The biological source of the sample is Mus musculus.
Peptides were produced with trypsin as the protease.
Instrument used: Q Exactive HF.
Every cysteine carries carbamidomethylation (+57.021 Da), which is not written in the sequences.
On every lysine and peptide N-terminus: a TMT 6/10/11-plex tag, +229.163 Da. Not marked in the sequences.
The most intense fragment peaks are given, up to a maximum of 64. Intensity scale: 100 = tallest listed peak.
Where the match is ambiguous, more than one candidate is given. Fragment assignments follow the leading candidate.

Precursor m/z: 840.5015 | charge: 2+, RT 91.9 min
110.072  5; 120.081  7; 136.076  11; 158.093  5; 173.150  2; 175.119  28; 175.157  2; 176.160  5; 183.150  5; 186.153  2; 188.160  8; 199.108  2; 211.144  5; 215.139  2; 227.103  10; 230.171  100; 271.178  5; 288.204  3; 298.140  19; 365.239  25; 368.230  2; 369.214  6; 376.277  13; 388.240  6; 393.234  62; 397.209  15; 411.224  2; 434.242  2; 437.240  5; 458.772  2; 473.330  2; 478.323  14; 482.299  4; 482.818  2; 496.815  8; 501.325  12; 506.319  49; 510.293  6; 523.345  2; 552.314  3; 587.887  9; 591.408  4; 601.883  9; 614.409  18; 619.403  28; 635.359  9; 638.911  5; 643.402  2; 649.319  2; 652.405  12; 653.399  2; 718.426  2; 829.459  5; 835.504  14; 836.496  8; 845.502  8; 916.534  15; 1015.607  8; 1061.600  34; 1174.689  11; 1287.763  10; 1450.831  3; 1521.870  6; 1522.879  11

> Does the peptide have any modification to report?
No modification to report.

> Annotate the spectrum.
* 175.12 = y_1
* 288.20 = y_2
* 552.31 = y_4
* 835.50 = y_7
* 1061.60 = y_9
* 1174.69 = y_10
* 1287.76 = y_11
* 393.23 = b_1
* 506.32 = b_2
* 619.40 = b_3
* 845.50 = b_5
* 916.53 = b_6
* 1015.61 = b_7
* 158.09 = y_1-NH3
* 271.18 = y_2-NH3
* 434.24 = y_3-NH3
* 365.24 = a_1
* 478.32 = a_2
* 591.41 = a_3
* 183.15 = int(LP-CO)
* 199.11 = int(PE-CO)
* 211.14 = int(LP)
* 215.14 = int(IT)
* 227.10 = int(PE)
* 298.14 = int(PEA)
* 397.21 = int(PEAV)
* 411.22 = int(LPEA)
* 510.29 = int(PEAVI)
* 136.08 = imm(Y)
* 230.17 = whole tag

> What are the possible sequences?
YLLPEAVITYIR, probability 0.99

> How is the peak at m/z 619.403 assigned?
That peak, m/z 619.403, is b_3: the first 3 residues (YLL), charge 1+.